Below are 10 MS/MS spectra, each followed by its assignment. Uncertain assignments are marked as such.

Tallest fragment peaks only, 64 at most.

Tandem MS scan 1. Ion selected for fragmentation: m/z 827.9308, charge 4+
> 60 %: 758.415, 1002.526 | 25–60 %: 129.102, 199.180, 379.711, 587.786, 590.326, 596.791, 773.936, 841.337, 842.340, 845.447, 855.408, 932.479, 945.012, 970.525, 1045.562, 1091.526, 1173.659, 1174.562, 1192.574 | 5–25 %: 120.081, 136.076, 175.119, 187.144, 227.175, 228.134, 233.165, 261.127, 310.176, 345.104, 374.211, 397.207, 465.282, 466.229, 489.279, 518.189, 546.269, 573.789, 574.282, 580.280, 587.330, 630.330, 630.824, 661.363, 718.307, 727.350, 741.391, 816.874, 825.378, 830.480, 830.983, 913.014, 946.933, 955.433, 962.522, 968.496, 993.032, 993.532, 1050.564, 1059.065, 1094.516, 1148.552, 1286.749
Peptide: IITHPNFN(-nh3)GNTLDNDIM(ox)LIKLSSPATLNSR (confidence 0.25); else IITHPN(-nh3)FNGNTLDNDIM(ox)LIKLSSPATLNSR (confidence 0.25); else IITHPNFNGN(-nh3)TLDNDIM(ox)LIKLSSPATLNSR (confidence 0.25); else something unlisted (confidence 0.25)
Assigned peaks, assuming the first:
758.415 y7
1002.526 y18^2
1192.574 b11
932.479 y9
1091.526 b10
1045.562 y10
845.447 y8
379.711 y7^2
970.525 y18-CH4SO^2
1173.659 y11
596.791 b11^2
199.180 a2
590.326 y5
587.786 b11-H2O^2
945.012 y17^2
1174.562 b11-H2O
773.936 y14^2
1059.065 y19^2
227.175 b2
661.363 y6
830.983 y15^2 iso1
465.282 b4
120.081 F immonium
830.480 y15^2
546.269 b10^2
175.119 y1
1286.749 y12
587.330 y11^2
228.134 int LN
825.378 b15^2
374.211 int IM(ox)L
946.933 b17-NH3^2
816.874 b15-NH3^2
955.433 b17^2
345.104 int DND
489.279 y4
261.127 int IM(ox)
741.391 y7-NH3
913.014 y17-CH4SO^2

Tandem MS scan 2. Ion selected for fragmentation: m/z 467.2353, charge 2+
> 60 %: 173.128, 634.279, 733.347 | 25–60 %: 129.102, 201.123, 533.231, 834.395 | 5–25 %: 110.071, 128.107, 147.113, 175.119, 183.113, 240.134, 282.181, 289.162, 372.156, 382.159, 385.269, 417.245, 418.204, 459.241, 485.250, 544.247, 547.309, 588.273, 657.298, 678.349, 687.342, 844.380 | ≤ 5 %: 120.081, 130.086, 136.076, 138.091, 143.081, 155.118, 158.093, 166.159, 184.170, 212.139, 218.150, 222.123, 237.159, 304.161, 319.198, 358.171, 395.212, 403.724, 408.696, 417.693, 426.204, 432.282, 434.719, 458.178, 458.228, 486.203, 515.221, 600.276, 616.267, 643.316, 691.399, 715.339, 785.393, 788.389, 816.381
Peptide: VTVTS(fo)EGGR (confidence 0.90)
Explained intensity: 61%; Protein: Basement membrane-specific heparan sulfate proteoglycan core protein (HSPG2, P98160)
Assigned peaks:
733.347 y7
634.279 y6
173.128 a2
201.123 b2
834.395 y8
533.231 y5
183.113 b2-H2O
175.119 y1
282.181 b3-H2O
289.162 y3
418.204 y4
408.696 y8-H2O^2
515.221 y5-H2O
358.171 y7-H2O^2
715.339 y7-H2O
816.381 y8-H2O
158.093 y1-NH3
458.228 prec-H2O^2
616.267 y6-H2O

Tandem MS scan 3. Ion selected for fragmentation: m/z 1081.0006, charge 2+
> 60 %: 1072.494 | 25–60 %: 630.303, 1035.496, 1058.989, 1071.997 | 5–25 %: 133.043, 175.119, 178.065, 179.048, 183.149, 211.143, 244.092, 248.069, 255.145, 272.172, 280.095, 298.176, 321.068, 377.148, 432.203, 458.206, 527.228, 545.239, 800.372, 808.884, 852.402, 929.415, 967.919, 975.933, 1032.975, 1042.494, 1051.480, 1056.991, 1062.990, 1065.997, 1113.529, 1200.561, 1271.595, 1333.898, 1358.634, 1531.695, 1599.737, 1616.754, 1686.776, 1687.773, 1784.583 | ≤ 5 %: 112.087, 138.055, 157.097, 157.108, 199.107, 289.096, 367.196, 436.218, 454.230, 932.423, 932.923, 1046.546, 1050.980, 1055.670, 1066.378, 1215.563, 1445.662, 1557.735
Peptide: PLSC(cam)SPGSSASAIC(cam)RPTC(cam)PR (confidence 0.90)
Explained intensity: 70%; Protein: Keratin-associated protein 16-1 (KRTAP16-1, A8MUX0)
Assigned peaks:
1072.494 prec-NH3^2
1071.997 prec-H2O^2
630.303 y5
1599.737 y15-NH3
808.884 y15^2
272.172 y2
975.933 y18^2
183.149 a2
852.402 y16^2
133.043 C(cam) immonium
175.119 y1
298.176 b3
929.415 y7-NH3
1531.695 b15
1042.494 y8-NH3
545.239 b5
211.143 b2
1200.561 y10-NH3
458.206 b4
1358.634 y12-NH3
800.372 y15-NH3^2
1687.773 y16-NH3 iso1
255.145 y2-NH3
248.069 int SC(cam)
527.228 b5-H2O
1616.754 y15
432.203 y3
1271.595 y11-NH3
1113.529 y9-NH3
1686.776 y16-NH3
932.923 y17^2 iso1
199.107 int PT
112.087 R-NH3 immonium
157.108 y1-H2O
1215.563 b13
1445.662 y13-NH3
932.423 y17^2

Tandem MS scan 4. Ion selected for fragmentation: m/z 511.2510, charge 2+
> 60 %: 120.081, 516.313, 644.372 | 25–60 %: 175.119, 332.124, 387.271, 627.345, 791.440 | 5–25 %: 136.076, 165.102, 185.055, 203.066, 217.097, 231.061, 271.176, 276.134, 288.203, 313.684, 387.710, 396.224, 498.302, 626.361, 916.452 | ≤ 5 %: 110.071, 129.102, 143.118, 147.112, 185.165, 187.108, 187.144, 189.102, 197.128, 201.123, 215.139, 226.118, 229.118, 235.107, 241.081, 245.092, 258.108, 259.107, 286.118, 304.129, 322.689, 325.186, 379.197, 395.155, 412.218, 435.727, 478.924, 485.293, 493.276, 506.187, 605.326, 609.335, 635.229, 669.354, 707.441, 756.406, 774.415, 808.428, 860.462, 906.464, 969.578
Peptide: DS(fo)FQEVLR (confidence 0.55); else (fo)-DSFQEVLR (confidence 0.35)
Protein: Collagen alpha-3(VI) chain (COL6A3, P12111)
Assigned peaks, assuming the first:
516.313 y4
120.081 F immonium
644.372 y5
627.345 y5-NH3
387.271 y3
791.440 y6
175.119 y1
288.203 y2
203.066 a2
276.134 int FQ
387.710 y6-NH3^2
231.061 b2
313.684 y5-H2O^2
396.224 y6^2
626.361 y5-H2O
498.302 y4-H2O
271.176 y2-NH3
774.415 y6-NH3
906.464 y7
258.108 int QE
201.123 int EV-CO
635.229 b5
506.187 b4
322.689 y5^2
229.118 int EV

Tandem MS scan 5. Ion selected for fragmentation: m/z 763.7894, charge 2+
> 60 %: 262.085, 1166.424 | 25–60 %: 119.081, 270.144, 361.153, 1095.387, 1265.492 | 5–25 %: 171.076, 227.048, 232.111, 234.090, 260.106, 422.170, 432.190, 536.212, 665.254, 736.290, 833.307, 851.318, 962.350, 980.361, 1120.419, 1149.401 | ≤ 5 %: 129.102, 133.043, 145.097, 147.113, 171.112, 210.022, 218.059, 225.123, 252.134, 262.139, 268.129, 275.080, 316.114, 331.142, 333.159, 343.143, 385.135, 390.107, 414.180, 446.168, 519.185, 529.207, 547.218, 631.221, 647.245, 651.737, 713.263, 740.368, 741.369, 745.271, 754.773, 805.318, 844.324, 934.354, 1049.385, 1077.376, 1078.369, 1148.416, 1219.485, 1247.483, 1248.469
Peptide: TC(cam)VADES(fo)AENC(cam)DK (confidence 0.90)
Explained intensity: 79%; Protein: Albumin (ALB, P02768)
Assigned peaks:
1166.424 y10
262.085 b2
1265.492 y11
1095.387 y9
361.153 b3
980.361 y8
536.212 y4
851.318 y7
234.090 a2
422.170 y3
665.254 y5
232.111 int C(cam)V-CO
736.290 y6
833.307 y7-H2O
1149.401 y10-NH3
432.190 b4
962.350 y8-H2O
260.106 int C(cam)V
262.139 y2
519.185 y4-NH3
1148.416 y10-H2O
1248.469 y11-NH3
547.218 b5
1078.369 y9-NH3
331.142 int C(cam)VA
147.113 y1
129.102 y1-H2O
446.168 int C(cam)VAD
713.263 y12^2
647.245 y5-H2O
1247.483 y11-H2O
133.043 C(cam) immonium
343.143 b3-H2O
529.207 b5-H2O
1077.376 y9-H2O
390.107 int NC(cam)D
333.159 a3
171.112 int VA
414.180 b4-H2O
316.114 int ADE
275.080 int NC(cam)

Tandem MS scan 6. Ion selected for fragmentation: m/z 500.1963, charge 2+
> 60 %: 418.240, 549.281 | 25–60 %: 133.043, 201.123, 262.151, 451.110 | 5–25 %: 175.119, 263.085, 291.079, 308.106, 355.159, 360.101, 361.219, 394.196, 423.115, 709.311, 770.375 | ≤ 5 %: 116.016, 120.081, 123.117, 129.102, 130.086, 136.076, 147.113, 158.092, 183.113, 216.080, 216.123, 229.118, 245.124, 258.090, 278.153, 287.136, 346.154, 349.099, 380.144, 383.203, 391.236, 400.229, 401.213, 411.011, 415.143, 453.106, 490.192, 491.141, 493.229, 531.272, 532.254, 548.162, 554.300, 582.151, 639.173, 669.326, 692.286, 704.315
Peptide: C(pyrocam)FC(cam)MGVSR (confidence 0.75); else something unlisted (confidence 0.25)
Assigned peaks:
418.240 y4
549.281 y5
133.043 C(cam) immonium
451.110 b3
262.151 y2
263.085 a2
709.311 y6
308.106 int FC(cam)
291.079 b2
361.219 y3
175.119 y1
423.115 a3
355.159 y6^2
245.124 y2-NH3
120.081 F immonium
582.151 b4
639.173 b5
401.213 y4-NH3
346.154 y6-H2O^2
349.099 int C(cam)MG
692.286 y6-NH3
400.229 y4-H2O
116.016 a1
532.254 y5-NH3
531.272 y5-H2O
158.092 y1-NH3

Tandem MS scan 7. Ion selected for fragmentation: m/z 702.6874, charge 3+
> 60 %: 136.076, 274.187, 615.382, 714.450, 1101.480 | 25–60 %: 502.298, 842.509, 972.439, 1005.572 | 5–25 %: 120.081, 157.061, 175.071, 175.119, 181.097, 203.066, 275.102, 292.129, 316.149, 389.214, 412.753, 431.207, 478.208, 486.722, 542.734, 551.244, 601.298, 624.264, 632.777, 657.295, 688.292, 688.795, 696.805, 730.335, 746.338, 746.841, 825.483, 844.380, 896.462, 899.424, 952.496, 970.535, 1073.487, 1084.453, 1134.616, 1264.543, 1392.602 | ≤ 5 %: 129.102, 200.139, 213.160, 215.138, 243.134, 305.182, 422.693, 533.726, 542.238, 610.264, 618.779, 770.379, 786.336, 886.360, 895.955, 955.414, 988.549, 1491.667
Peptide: SDLERQ(deam)NQEYQVLLDVR (confidence 0.95); else SDLERQN(deam)QEYQVLLDVR (confidence 0.05)
Explained intensity: 91%
Assigned peaks, assuming the first:
274.187 y2
615.382 y5
714.450 y6
1101.480 b9
136.076 Y immonium
842.509 y7
502.298 y4
1005.572 y8
972.439 b8
292.129 int YQ
1264.543 b10
389.214 y3
844.380 b7
825.483 y7-NH3
551.244 b9^2
1392.602 b11
175.119 y1
203.066 b2
486.722 b8^2
1084.453 b9-NH3
730.335 b6
1073.487 a9
952.496 y15^2
542.734 b9-NH3^2
696.805 b11^2
1134.616 y9
175.071 a2
632.777 b10^2
601.298 b5
746.841 b12^2 iso1
624.264 b10-NH3^2
896.462 y14^2 iso1
316.149 b3
746.338 b12^2
688.795 b11-NH3^2 iso1
478.208 b8-NH3^2
412.753 y7-H2O^2
688.292 b11-NH3^2
422.693 b7^2
895.955 y14^2
955.414 b8-NH3
213.160 int VL
1491.667 b12
243.134 int LE
215.138 int LE-CO
542.238 b9-H2O^2
988.549 y8-NH3

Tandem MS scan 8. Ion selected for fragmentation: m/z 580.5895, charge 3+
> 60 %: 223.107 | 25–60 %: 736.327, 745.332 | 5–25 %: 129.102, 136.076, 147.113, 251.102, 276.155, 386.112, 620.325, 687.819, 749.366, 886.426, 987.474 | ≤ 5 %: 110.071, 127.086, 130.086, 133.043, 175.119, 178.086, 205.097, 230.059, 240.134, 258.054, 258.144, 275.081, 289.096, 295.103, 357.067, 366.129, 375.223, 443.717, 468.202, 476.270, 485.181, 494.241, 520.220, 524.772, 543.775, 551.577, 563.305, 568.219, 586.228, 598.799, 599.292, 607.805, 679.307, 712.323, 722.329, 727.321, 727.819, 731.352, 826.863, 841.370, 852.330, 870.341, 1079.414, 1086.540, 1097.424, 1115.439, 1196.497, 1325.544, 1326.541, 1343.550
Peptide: SYS(fo)C(cam)QVTHEGSTVEK (confidence 0.90)
Explained intensity: 82%
Assigned peaks:
223.107 a2
736.327 y13-H2O^2
745.332 y13^2
987.474 y9
251.102 b2
136.076 Y immonium
687.819 y12^2
886.426 y8
147.113 y1
749.366 y7
276.155 y2
129.102 y1-H2O
620.325 y6
1086.540 y10
258.144 y2-H2O
494.241 y9^2
826.863 y14^2
599.292 y11-NH3^2
543.775 y10^2
607.805 y11^2
443.717 y8^2
130.086 y1-NH3
551.577 y14^3
110.071 H immonium
366.129 b3
598.799 y11-H2O^2
289.096 int C(cam)Q
375.223 y3
731.352 y7-H2O
679.307 y12-NH3^2
133.043 C(cam) immonium
476.270 y4
563.305 y5

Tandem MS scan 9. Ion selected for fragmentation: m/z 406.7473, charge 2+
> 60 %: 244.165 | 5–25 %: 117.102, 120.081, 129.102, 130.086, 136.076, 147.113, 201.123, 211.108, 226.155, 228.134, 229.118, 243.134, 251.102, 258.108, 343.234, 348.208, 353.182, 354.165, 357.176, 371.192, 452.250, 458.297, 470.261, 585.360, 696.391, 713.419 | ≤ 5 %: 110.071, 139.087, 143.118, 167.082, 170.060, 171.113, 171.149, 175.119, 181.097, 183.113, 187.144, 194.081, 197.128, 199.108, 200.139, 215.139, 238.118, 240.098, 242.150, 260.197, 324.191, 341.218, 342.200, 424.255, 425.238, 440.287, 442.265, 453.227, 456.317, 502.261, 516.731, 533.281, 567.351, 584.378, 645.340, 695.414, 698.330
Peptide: VQQ(deam)LVPK (confidence 0.98)
Explained intensity: 65%; Protein: Alpha-actinin-4 (ACTN4, O43707)
Assigned peaks:
244.165 y2
129.102 y1-H2O
147.113 y1
226.155 y2-H2O
713.419 y6
585.360 y5
228.134 b2
371.192 int QQ(deam)L
696.391 y6-NH3
343.234 y3
357.176 b3
470.261 b4
211.108 b2-NH3
130.086 y1-NH3
258.108 int QQ(deam)
243.134 int Q(deam)L
452.250 b4-H2O
456.317 y4
215.139 int Q(deam)L-CO
197.128 int VP
442.265 a4
200.139 a2
342.200 int Q(deam)LV

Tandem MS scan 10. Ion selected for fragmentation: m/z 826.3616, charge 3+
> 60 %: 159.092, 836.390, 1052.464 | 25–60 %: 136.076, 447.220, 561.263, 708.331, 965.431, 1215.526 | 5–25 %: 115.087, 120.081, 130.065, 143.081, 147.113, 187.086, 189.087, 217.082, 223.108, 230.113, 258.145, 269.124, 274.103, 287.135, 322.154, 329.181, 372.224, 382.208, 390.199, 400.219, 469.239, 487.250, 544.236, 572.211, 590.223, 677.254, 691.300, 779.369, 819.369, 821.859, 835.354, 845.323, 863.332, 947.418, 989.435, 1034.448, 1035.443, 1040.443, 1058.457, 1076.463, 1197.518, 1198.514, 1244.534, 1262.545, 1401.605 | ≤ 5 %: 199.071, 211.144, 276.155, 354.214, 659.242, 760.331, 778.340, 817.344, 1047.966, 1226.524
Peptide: AASGISGSM(ox)GPGSWYSEGAFNGNEK (confidence 0.99)
Explained intensity: 90%; Protein: Keratin, type I cuticular Ha2 (KRT32, Q14532)
Assigned peaks:
836.390 y8
1052.464 y10
159.092 W immonium
136.076 Y immonium
708.331 y6
1215.526 y11
965.431 y9
561.263 y5
447.220 y4
372.224 a5
779.369 y7
1058.457 b13-H2O
400.219 b5
287.135 b4
269.124 b4-H2O
1076.463 b13
143.081 b2
1035.443 y10-NH3
258.145 y2-H2O
1244.534 b14-H2O
120.081 F immonium
217.082 int SE
835.354 b10
989.435 b12
1262.545 b14
274.103 int SEG
1198.514 y11-H2O iso1
487.250 b6
947.418 y9-H2O
1034.448 y10-H2O
115.087 a2
147.113 y1
1401.605 y12
329.181 int ASGI
819.369 y8-NH3
390.199 y3
1197.518 y11-H2O
691.300 y6-NH3
544.236 y5-NH3
230.113 b3
821.859 y15^2
189.087 int SE-CO
382.208 b5-H2O
469.239 b6-H2O
760.331 b9-H2O
778.340 b9
817.344 b10-H2O
199.071 int SE-H2O
276.155 y2

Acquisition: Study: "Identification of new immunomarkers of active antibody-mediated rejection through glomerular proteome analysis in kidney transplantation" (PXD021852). The sample under study is from Homo sapiens. Digestion was done with trypsin. Data were collected on Orbitrap Fusion Lumos.